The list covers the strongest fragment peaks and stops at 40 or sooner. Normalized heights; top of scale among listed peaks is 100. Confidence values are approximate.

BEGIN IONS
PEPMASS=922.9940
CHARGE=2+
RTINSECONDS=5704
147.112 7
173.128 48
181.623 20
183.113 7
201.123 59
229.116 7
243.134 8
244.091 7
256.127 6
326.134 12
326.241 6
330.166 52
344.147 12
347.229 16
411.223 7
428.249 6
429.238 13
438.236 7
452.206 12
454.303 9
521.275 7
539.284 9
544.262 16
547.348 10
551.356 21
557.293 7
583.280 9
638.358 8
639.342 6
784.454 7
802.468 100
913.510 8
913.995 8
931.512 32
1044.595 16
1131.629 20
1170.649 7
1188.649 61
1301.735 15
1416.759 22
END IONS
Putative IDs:
1. SLEVDLGSIEPGTTVTVK - 0.99
Modifications: none; Elemental formula: C80H137N19O30; Backbone bonds with an ion: 12 of 17; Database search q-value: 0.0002; Measured neutral mass: 1843.973 Da; Cleavage: one end was not made by the enzyme; Residues the ladder does not order: S1-L2, P11-T13, T14-V15, T16-V17
Identified fragments:
y8	802.468
y12	1188.649
b2	201.123
b3	330.166
a2	173.128
y9	931.512
y14	1416.759
y11	1131.629
b5	544.262
y10	1044.595
y3	347.229
y13	1301.735
b4	429.238
EVD-H2O internal	326.134
EVD internal	344.147
y5	547.348
LE internal	243.134
precursor-H2O²⁺	913.995
b2-H2O	183.113
b4-H2O	411.223
PGTTVT internal	557.293
y12-H2O	1170.649
y8-H2O	784.454
EV internal	229.116
y1	147.112
PGT internal	256.127
b6-H2O	639.342

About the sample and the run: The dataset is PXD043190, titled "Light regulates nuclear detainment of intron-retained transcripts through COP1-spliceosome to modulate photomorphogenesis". Taxon: Arabidopsis thaliana. Recorded for this sample: genotype: DCS2 overexpression (YFP tag); treatment: immunoprecipitation bait DCS2 (YFP tag). Digested with trypsin. The peptide ions were fragmented by HCD; the mass spectrometer was Orbitrap Fusion.